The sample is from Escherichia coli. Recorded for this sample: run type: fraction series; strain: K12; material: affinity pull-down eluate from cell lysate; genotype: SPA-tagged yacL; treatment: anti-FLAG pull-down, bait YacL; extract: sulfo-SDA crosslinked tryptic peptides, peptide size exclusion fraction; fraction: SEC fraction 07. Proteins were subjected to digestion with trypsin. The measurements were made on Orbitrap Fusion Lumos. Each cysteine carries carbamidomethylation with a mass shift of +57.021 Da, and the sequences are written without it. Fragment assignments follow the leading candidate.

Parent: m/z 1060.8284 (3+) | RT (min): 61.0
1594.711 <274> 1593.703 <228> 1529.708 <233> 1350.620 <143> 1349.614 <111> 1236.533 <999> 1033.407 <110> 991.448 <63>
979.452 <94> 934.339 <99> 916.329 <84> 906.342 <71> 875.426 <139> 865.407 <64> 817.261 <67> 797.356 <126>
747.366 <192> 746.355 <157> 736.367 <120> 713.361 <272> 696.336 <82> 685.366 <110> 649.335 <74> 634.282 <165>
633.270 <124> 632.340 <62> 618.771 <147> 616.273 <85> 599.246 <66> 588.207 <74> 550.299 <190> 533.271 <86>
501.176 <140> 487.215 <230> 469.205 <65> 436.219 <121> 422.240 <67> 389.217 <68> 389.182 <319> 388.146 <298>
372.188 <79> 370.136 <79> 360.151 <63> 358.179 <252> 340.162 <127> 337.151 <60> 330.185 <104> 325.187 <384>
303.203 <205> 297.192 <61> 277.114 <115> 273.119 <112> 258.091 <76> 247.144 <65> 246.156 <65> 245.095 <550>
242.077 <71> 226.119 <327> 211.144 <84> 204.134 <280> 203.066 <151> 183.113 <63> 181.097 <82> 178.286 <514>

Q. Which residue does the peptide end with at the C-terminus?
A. K (lysine).

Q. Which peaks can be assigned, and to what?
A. 203.066 -> b2 | 204.134 -> y2 | 242.077 -> b3-H2O | 273.119 -> int SGQ | 303.203 -> y3 | 325.187 -> int PLN | 340.162 -> int NPQ | 358.179 -> int PM(ox)I | 360.151 -> a4 | 370.136 -> b4-H2O | 372.188 -> int SGQV | 388.146 -> b4 | 389.182 -> int PQY | 389.217 -> int FLQ | 422.240 -> int PLNP | 469.205 -> b5-H2O | 487.215 -> b5 | 501.176 -> int PCNE | 550.299 -> int PLNPQ | 588.207 -> int PCNES | 616.273 -> b6-H2O | 618.771 -> y11++ | 633.270 -> int PQYPM(ox) | 634.282 -> b6 | 649.335 -> y6 | 713.361 -> int PLNPQY | 736.367 -> y7 | 746.355 -> int PQYPM(ox)I | 747.366 -> b7 | 797.356 -> y14++ | 865.407 -> y8 | 875.426 -> b8 | 979.452 -> y9 | 991.448 -> y17++ | 1236.533 -> y11 | 1349.614 -> y12 | 1350.620 -> y12 isotope | 1529.708 -> y14-CH4SO | 1593.703 -> y14 | 1594.711 -> y14 isotope

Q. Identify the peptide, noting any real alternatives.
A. DSGQVFLQPLNPQYPM(ox)IPCNESCSVVGK
Probability: 0.99
Other possibilities: -

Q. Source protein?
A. Phage repressor protein CI (ECs_0274, Q8X7M5), residues 198 to 225; it is shared, with other genes numbering 1.

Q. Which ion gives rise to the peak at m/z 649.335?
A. The ion y6 gives the peak at m/z 649.335; it corresponds to the last 6 residues (CSVVGK), charge 1+.

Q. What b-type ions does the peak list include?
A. b2, b4, b5, b6, b7 and b8.